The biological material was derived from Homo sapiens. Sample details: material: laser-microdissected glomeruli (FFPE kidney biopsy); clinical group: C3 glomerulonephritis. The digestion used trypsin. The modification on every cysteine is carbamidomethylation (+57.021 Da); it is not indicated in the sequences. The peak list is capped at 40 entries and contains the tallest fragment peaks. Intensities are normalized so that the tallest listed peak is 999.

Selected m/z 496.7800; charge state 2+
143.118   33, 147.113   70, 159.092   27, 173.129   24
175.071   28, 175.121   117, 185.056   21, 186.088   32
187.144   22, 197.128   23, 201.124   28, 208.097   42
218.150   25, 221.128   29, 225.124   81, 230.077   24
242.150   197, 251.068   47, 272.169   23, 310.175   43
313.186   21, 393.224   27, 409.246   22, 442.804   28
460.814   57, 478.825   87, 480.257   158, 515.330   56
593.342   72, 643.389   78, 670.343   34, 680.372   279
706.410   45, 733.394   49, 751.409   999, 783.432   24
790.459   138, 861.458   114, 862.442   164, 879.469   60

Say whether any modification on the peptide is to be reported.
No modifications to list.

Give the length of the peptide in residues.
9 residues.

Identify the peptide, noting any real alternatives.
LQASISAFR
Probability: 99%

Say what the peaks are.
- 751.41: y7
- 680.37: y6
- 242.15: b2
- 862.44: y8-NH3
- 480.26: y4
- 175.12: y1
- 861.46: y8-H2O
- 225.12: b2-NH3
- 593.34: y5
- 879.47: y8
- 733.39: y7-H2O
- 201.12: int(SI)
- 393.22: y3
- 173.13: int(SI-CO)
- 313.19: b3

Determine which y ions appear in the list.
y1, y3, y4, y5, y6, y7 and y8.

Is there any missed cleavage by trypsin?
Missed cleavages: none.